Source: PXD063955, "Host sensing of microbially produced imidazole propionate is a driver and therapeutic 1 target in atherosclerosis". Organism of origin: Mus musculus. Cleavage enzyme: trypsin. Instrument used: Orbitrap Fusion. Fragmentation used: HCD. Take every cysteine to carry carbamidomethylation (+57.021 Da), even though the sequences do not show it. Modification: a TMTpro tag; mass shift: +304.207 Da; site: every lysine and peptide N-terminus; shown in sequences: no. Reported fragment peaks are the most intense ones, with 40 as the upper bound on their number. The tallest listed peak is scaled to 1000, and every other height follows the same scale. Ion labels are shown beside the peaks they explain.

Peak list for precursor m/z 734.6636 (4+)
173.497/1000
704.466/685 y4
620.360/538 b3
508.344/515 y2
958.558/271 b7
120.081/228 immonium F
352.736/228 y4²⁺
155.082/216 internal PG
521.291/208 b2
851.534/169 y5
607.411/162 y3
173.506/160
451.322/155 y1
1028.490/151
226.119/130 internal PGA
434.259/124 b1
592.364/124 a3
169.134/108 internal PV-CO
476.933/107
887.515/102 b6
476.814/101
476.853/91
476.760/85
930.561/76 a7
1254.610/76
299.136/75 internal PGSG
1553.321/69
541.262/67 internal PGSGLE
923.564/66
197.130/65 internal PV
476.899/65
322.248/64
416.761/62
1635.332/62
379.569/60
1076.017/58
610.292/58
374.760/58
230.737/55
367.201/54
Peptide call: ESVLPGAPGSGLESSLAEVFPVGK (high, 90%)
Modified residues: only the fixed ones | Elemental formula: C120[13C]14H217N27[15N]4O41 | Theoretical neutral mass: 2934.6199 Da | Precursor mass error: +1.8 ppm | Matched intensity: 63% | Organism: Mus musculus